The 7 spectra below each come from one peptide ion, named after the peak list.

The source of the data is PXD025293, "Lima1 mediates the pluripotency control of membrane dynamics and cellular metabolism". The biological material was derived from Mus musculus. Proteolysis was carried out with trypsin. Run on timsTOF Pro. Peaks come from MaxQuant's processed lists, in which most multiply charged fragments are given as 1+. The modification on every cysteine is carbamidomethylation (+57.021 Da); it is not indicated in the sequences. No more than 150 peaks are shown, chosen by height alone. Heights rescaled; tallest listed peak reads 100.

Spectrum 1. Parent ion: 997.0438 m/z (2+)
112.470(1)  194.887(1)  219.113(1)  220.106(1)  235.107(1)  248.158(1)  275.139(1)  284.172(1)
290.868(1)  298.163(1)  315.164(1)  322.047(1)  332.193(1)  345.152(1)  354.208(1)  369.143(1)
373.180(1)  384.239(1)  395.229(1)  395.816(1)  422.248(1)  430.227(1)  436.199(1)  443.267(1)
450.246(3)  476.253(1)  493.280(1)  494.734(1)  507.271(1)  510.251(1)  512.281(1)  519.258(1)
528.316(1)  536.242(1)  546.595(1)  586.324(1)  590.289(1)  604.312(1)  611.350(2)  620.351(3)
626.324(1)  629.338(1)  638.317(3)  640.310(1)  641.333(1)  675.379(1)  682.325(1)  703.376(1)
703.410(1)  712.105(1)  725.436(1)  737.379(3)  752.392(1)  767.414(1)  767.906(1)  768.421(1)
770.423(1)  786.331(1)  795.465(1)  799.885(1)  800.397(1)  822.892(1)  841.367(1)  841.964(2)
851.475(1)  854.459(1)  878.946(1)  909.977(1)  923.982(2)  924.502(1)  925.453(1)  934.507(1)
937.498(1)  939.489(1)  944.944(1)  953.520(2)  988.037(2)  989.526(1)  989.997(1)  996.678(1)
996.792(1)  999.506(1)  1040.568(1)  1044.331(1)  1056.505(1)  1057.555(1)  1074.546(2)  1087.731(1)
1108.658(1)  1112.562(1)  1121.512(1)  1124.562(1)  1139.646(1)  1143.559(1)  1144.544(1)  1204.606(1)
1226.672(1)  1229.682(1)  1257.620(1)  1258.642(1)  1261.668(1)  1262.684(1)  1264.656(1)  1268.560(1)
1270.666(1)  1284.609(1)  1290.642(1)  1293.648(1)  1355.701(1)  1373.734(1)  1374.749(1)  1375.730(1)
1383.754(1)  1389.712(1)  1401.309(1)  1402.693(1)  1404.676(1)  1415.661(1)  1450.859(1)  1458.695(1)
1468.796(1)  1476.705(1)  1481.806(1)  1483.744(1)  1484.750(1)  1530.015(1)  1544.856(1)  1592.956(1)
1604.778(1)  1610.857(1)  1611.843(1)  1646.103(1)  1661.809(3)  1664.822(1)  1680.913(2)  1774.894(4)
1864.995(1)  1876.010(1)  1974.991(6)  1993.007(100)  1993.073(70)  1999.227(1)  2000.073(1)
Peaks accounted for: 284.172 y2; 512.281 y4; 611.350 y5; 795.465 y7; 1139.646 y11; 1226.672 y12; 1373.734 y13; 1680.913 y16; 450.246 b4; 507.271 b5; 620.351 b6; 767.414 b7; 854.459 b8; 953.520 b9; 1481.806 b15; 1610.857 b16; 1876.010 y18-H2O; 626.324 b13-H2O^2; 422.248 a4; 988.037 prec-H2O^2; 1993.073 prec
Sequences that fit:
- VNVHGIFSVSSAALVEVHK (confidence 90%)
Modifications: none
Chemical formula: C90H145N25O26
Calculated mass: 1992.0793 Da
Matched intensity: 35%
Bond coverage: 12 of 18
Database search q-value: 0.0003
Protein: Heat shock 70 kDa protein 4 (Hspa4, Q61316)
Position in protein: 484-502

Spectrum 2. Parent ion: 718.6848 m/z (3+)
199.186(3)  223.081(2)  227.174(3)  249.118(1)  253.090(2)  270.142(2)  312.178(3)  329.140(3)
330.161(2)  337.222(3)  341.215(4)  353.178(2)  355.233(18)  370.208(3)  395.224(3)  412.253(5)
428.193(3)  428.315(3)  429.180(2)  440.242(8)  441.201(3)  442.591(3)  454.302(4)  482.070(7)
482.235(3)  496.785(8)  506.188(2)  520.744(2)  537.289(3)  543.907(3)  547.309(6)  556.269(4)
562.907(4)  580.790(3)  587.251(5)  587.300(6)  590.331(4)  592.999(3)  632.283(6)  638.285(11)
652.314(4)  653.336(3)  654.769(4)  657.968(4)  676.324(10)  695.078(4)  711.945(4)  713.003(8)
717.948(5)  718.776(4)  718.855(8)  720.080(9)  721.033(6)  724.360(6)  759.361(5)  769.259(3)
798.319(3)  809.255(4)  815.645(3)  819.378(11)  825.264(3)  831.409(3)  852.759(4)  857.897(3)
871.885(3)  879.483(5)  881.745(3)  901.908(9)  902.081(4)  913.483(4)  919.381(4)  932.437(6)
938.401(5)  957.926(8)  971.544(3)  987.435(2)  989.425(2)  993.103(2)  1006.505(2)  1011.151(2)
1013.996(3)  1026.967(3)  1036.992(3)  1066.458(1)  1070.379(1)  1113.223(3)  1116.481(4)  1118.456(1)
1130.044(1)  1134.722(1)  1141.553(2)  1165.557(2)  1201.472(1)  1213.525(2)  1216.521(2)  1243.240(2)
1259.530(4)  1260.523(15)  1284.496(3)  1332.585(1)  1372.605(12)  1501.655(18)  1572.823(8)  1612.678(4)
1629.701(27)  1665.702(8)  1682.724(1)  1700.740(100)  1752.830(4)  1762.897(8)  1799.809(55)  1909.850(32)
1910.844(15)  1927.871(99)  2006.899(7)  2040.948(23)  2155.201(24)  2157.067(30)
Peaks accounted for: 312.178 y2; 587.300 y4; 724.360 y5; 1259.530 y10; 1372.605 y11; 1501.655 y12; 1629.701 y13; 1700.740 y14; 1799.809 y15; 1927.871 y16; 2040.948 y17; 227.174 b2; 355.233 b3; 454.302 b4; 1612.678 y13-NH3; 1682.724 y14-H2O; 1909.850 y16-H2O; 337.222 b3-H2O; 713.003 prec-NH3^3; 341.215 int LQV; 412.253 int LQVA; 1910.844 y16-H2O isotope
Sequences that fit:
- ILQVAQELSGEDM[+15.9949]HQFHR (confidence 99%)
Modifications: oxidation on M13
Chemical formula: C92H144N28O30S
Calculated mass: 2153.0324 Da
Matched intensity: 51%
Bond coverage: 11 of 17
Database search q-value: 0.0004
Protein: Translin-associated protein X (Tsnax, Q9QZE7)
Position in protein: 101-118

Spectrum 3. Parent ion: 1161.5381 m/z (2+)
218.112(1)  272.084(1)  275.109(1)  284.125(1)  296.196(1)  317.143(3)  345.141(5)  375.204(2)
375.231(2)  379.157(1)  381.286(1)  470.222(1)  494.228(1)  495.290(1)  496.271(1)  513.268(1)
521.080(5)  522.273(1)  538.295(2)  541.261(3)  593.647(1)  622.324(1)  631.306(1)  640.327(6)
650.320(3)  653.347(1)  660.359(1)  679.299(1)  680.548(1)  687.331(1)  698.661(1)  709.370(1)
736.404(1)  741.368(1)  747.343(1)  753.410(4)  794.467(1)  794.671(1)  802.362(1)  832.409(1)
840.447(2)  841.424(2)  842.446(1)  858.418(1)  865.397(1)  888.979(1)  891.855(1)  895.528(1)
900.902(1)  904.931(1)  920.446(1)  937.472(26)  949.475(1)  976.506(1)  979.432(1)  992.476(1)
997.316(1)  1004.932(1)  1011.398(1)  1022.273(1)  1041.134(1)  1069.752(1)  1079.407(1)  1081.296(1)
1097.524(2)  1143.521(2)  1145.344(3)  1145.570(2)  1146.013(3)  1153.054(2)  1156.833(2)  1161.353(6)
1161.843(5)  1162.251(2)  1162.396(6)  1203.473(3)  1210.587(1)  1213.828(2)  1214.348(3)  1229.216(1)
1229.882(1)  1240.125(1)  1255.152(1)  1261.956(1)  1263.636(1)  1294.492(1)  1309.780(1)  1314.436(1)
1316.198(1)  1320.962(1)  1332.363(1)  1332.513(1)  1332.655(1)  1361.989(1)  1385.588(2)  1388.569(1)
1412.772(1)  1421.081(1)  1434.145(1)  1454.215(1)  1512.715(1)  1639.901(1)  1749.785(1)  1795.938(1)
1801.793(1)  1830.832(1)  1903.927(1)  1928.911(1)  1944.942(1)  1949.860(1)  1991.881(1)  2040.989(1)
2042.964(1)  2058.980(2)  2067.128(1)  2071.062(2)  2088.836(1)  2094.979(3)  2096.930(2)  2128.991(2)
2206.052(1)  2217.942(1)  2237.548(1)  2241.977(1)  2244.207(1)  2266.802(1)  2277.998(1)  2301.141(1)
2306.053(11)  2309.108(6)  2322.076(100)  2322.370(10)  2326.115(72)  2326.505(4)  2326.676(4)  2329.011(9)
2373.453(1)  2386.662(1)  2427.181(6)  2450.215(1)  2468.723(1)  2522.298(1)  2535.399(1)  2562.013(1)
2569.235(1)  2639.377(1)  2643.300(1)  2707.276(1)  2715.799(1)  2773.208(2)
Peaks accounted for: 375.231 y3; 538.295 y4; 937.472 y8; 1512.715 y13; 900.902 y15^2; 2094.979 y17; 375.204 b3; 522.273 b4; 650.320 b5; 1385.588 b11; 920.446 y8-NH3; 631.306 y11-NH3^2
Sequences that fit:
- NLFFQCM[+15.9949]SQNVPSTNYLSR (confidence 90%)
Modifications: oxidation on M7
Chemical formula: C100H152N28O32S2
Calculated mass: 2321.0569 Da
Matched intensity: 10%
Bond coverage: 8 of 18
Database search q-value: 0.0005
Protein: Lysine-specific demethylase 3B (Kdm3b, Q6ZPY7)
Position in protein: 525-543

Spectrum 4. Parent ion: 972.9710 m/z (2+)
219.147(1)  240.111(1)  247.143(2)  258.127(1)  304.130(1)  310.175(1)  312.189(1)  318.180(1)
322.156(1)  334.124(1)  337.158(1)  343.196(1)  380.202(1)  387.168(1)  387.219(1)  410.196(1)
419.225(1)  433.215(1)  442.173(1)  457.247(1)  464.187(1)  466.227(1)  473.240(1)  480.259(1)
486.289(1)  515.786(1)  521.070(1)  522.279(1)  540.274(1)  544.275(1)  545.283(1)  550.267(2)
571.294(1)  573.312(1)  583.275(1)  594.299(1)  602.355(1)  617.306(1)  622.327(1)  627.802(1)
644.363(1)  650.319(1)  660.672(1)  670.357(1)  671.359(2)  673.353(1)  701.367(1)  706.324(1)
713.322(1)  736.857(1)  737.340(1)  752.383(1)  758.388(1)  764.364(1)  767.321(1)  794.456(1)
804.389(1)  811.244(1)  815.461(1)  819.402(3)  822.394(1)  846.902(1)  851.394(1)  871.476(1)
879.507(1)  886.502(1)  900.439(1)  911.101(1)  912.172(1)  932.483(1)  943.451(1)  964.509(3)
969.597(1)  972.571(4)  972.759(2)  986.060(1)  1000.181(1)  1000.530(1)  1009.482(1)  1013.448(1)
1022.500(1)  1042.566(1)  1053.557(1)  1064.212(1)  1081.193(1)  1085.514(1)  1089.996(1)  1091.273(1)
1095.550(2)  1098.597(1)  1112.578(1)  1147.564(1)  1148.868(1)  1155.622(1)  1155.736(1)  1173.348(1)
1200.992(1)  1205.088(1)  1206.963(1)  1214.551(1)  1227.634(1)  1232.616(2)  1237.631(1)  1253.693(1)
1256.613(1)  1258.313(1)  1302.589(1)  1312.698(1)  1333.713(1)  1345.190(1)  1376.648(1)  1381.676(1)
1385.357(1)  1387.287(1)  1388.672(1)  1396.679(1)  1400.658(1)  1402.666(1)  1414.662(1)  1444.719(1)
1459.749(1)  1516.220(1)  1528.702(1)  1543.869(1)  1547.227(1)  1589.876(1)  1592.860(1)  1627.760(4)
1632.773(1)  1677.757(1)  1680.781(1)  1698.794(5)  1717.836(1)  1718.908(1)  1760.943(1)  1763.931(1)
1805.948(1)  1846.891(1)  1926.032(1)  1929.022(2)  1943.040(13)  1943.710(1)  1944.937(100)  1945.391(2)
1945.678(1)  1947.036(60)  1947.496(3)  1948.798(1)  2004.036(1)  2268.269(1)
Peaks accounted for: 310.175 y2; 473.240 y3; 544.275 y4; 819.402 y6; 932.483 y7; 1095.550 y8; 1232.616 y9; 1627.760 y12; 1698.794 y13; 247.143 b2; 318.180 b3; 419.225 b4; 550.267 b5; 1013.448 b8; 627.802 b10^2; 736.857 b12^2; 1680.781 y13-H2O; 219.147 a2; 1944.937 prec
Sequences that fit:
- FVATMYHYLQFAYYK (confidence 90%)
Modifications: none
Chemical formula: C97H129N19O22S
Calculated mass: 1943.9280 Da
Matched intensity: 43%
Bond coverage: 12 of 14
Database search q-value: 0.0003

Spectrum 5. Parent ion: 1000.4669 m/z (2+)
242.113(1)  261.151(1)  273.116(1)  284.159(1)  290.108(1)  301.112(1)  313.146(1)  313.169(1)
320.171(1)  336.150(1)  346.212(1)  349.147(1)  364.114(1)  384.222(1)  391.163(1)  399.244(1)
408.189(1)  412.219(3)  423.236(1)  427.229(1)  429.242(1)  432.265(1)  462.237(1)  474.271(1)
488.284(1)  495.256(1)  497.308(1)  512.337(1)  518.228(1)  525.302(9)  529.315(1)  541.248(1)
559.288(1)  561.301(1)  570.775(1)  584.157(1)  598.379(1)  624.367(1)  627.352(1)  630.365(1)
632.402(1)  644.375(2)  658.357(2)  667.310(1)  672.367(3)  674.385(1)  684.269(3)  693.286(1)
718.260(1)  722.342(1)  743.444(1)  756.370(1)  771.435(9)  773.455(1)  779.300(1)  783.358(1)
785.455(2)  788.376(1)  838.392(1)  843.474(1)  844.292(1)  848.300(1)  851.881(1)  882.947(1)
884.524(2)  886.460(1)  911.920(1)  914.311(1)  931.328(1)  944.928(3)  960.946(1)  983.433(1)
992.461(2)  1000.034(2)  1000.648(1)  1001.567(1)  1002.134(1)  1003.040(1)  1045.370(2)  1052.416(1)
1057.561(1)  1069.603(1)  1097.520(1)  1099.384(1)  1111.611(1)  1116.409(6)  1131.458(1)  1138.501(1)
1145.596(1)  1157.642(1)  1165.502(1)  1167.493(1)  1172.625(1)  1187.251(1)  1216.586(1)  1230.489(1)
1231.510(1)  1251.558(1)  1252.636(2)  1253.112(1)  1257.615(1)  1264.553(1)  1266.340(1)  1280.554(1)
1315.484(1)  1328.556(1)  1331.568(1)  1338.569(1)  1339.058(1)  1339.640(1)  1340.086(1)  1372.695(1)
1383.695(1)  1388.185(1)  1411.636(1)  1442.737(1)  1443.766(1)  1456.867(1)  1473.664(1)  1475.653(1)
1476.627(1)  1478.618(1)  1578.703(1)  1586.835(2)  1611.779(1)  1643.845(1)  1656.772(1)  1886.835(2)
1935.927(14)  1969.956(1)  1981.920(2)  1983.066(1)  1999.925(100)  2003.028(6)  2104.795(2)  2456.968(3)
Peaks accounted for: 261.151 y2; 408.189 y3; 684.269 y5; 844.292 y6; 931.328 y7; 1045.370 y8; 1116.409 y9; 1328.556 y11; 851.881 y15^2; 1886.835 y17; 525.302 b6; 672.367 b7; 771.435 b8; 884.524 b9; 1069.603 b11; 391.163 y3-NH3; 914.311 y7-NH3; 1052.416 y9-CH4SO; 1099.384 y9-NH3; 1264.553 y11-CH4SO; 1411.636 y12-CH4SO; 497.308 a6; 644.375 a7; 743.444 a8; 1999.925 prec
Sequences that fit:
- LPSGAVFVIANSCM[+15.9949]EM[+15.9949]NK (confidence 99%)
Modifications: oxidation on M14 and oxidation on M16
Chemical formula: C84H138N22O28S3
Calculated mass: 1998.9213 Da
Matched intensity: 59%
Bond coverage: 12 of 17
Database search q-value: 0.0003
Protein: N-acetylgalactosamine kinase (Galk2, Q68FH4)
Position in protein: 217-234

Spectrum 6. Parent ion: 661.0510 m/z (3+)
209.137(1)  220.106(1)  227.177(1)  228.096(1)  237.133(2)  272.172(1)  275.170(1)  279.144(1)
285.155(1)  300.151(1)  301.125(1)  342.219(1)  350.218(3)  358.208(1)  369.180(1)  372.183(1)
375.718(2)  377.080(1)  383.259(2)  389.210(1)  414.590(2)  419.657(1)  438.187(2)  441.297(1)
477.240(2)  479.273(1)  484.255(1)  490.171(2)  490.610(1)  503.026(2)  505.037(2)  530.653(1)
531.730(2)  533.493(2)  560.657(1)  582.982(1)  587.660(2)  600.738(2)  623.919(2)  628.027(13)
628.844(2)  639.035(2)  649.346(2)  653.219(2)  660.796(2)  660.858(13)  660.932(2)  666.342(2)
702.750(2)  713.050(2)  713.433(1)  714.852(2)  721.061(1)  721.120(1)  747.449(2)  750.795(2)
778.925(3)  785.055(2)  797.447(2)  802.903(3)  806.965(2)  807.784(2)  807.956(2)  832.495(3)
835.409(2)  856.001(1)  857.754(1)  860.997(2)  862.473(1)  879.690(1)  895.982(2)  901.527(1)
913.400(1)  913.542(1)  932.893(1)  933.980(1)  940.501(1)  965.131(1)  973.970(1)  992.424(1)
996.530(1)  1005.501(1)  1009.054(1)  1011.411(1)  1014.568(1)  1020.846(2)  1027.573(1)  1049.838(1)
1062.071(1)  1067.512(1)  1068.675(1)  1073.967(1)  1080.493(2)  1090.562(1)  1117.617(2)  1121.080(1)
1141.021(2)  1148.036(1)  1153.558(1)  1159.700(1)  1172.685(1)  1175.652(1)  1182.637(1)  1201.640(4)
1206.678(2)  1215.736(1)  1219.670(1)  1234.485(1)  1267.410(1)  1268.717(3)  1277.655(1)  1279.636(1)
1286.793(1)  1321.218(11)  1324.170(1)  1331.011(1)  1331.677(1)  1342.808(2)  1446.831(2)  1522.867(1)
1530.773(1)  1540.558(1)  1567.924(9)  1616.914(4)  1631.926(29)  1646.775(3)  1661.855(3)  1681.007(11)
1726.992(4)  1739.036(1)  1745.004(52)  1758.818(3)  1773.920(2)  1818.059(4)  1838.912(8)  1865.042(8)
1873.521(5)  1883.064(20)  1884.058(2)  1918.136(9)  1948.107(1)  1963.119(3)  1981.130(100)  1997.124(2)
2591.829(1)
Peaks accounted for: 389.210 y3; 1446.831 y12; 1631.926 y14; 1745.004 y15; 628.027 y16^3; 237.133 b2; 350.218 b3; 747.449 b7; 860.997 b15^2; 372.183 y3-NH3; 713.433 y6-H2O; 1567.924 y14-CH4SO; 807.956 y14-NH3^2; 1681.007 y15-CH4SO; 1726.992 y15-H2O; 1818.059 y16-CH4SO; 1865.042 y16-NH3; 209.137 a2; 1981.130 prec; 285.155 int GQV
Sequences that fit:
- VHIGQVIM[+15.9949]SIRTKLQNK (confidence 90%)
Modifications: oxidation on M8
Chemical formula: C86H153N27O24S
Calculated mass: 1980.1303 Da
Matched intensity: 50%
Bond coverage: 7 of 16
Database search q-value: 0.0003

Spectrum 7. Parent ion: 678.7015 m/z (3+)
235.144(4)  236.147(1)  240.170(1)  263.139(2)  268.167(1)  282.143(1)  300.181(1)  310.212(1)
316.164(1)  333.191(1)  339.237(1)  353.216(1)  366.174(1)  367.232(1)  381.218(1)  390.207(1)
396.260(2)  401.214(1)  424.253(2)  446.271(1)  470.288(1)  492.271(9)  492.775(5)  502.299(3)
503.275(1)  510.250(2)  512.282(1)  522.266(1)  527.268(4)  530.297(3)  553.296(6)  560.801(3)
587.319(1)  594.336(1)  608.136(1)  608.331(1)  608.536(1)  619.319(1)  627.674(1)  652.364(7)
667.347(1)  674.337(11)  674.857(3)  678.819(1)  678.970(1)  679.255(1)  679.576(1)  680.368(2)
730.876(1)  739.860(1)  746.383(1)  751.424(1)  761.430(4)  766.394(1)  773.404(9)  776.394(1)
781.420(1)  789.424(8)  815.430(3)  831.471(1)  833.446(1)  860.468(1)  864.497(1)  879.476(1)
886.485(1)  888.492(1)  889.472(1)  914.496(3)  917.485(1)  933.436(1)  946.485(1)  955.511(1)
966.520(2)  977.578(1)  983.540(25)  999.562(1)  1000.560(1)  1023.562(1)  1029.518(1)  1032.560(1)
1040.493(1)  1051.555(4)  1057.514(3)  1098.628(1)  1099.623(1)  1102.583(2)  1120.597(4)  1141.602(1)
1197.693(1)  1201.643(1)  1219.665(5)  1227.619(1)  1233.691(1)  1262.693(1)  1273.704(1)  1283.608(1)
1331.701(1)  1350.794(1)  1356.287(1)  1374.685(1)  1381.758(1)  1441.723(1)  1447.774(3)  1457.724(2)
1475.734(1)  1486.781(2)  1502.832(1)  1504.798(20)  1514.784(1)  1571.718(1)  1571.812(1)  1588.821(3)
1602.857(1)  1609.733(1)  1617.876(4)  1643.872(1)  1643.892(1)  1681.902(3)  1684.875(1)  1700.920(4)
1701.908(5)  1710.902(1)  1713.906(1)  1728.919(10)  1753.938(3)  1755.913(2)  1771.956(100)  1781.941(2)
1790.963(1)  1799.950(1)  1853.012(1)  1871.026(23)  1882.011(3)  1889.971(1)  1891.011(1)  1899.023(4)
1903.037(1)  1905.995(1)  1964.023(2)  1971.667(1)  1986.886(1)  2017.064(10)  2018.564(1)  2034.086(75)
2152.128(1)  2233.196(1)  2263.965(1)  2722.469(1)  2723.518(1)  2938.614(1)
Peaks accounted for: 333.191 y2; 446.271 y3; 864.497 y7; 977.578 y8; 889.472 y14^2; 1905.995 y15; 766.394 b6; 1057.514 b8; 1227.619 b10; 1374.685 b11; 1475.734 b12; 1588.821 b13; 1701.908 b14; 316.164 y2-NH3; 1040.493 b8-NH3; 1457.724 b12-H2O; 1684.875 b14-NH3; 1029.518 a8; 2034.086 prec
Sequences that fit:
- KQSRHEYQLGFTLIWK (confidence 90%)
Modifications: none
Chemical formula: C95H144N26O24
Calculated mass: 2033.0847 Da
Matched intensity: 20%
Bond coverage: 10 of 15
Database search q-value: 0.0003
Protein: Aminoacyl tRNA synthase complex-interacting multifunctional protein 2 (Aimp2, Q8R010)
Position in protein: 175-190